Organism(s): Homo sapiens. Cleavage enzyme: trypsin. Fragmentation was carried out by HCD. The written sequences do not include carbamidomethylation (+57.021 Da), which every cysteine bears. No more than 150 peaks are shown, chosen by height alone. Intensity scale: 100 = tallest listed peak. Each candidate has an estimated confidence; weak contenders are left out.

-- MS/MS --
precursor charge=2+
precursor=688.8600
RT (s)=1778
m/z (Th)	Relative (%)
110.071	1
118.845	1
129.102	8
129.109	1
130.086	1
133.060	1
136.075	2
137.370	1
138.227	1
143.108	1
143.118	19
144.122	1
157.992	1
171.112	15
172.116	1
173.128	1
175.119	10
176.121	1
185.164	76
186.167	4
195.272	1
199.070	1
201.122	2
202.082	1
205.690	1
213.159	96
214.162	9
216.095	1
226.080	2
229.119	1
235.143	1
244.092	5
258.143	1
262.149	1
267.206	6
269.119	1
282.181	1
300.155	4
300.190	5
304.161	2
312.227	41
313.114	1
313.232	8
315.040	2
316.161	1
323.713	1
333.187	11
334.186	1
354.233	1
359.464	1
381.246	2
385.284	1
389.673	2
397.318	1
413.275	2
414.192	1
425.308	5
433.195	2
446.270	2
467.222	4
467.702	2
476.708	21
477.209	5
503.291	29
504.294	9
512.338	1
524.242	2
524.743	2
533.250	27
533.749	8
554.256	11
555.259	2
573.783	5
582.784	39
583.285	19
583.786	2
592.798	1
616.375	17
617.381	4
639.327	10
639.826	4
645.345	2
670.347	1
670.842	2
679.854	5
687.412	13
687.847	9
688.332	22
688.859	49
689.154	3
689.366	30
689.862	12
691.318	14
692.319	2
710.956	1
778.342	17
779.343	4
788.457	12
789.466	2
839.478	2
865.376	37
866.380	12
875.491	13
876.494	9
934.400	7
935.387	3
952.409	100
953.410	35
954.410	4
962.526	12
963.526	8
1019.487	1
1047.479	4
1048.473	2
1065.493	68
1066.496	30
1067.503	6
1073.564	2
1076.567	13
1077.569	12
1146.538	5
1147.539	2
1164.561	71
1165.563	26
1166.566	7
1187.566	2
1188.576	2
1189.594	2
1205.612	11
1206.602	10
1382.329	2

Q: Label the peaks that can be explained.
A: y1 (175.119); y2 (304.161); y3 (467.222); y4 (554.256); y5 (691.318); y6 (778.342); y6 2+ (389.673); y7 (865.376); y7 2+ (433.195); y8 (952.409); y8 2+ (476.708); y9 (1065.493); y9 2+ (533.250); y10 (1164.561); y10 2+ (582.784); y11 2+ (639.327); b2 (213.159); b3 (312.227); b4 (425.308); b5 (512.338); b10 (1073.564); y8-H2O (934.400); y8-NH3 (935.387); y8-H2O 2+ (467.702); y9-H2O (1047.479); y9-H2O 2+ (524.242); y10-H2O (1146.538); y10-H2O 2+ (573.783); b11-H2O 2+ (592.798); a2 (185.164); a4 (397.318); prec-H2O 2+ (679.854); prec 2+ (688.859); int(LS-CO) (173.128); int(LS) (201.122); int(VLS-H2O) (282.181); int(VLS) (300.190); int(IVLS) (413.275); immonium H (110.071); immonium Y (136.075); y1 isotope (176.121); a2 isotope (186.167); b2 isotope (214.162); b3 isotope (313.232); y8 2+ isotope (477.209); y9-H2O 2+ isotope (524.743); y9 2+ isotope (533.749); y4 isotope (555.259); y10 2+ isotope (583.285); y10 2+ 2nd isotope (583.786); y11 2+ isotope (639.826); prec 2+ isotope (689.366); prec 2+ 2nd isotope (689.862); y5 isotope (692.319); y6 isotope (779.343); y7 isotope (866.380); y8 isotope (953.410); y8 2nd isotope (954.410); y9 isotope (1066.496); y9 2nd isotope (1067.503); y10-H2O isotope (1147.539); y10 isotope (1165.563); y10 2nd isotope (1166.566)

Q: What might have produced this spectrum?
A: VIVLSSSHSYQ(+0.98)R
How sure: 99%

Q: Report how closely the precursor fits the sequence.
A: Theoretical m/z 688.8621; mass error -3.0 ppm.

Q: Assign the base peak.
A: The peak at m/z 952.409 is y8: the last 8 residues (SSSHSYQR), charge 1+.